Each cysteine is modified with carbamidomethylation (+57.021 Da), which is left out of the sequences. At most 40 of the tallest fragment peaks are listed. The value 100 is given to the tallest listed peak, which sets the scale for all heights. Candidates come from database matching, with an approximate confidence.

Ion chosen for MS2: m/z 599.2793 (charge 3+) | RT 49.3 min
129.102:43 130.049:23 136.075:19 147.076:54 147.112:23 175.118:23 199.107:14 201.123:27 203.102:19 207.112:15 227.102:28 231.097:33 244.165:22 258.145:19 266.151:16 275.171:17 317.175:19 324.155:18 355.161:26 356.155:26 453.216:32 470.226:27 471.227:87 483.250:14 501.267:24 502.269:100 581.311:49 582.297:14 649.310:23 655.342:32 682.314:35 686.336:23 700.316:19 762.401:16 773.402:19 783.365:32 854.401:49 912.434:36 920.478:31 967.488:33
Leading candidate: KEPEESPSPESPEEPK (highly likely)
Modifications: none
Monoisotopic mass: 1794.8160 Da
Precursor mass error: +0.1 ppm
Intensity explained: 16%
Cleavages seen: 6 of 15
Matched peaks: 129.102 is y1-H2O+; 147.112 is y1+; 244.165 is y2+; 258.145 is b2+; 686.336 is y6+; 700.316 is b6+; 912.434 is y8+

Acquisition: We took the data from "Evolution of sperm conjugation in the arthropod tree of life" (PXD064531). Peptides were generated by digestion with trypsin. Source instrument: Orbitrap Fusion Lumos.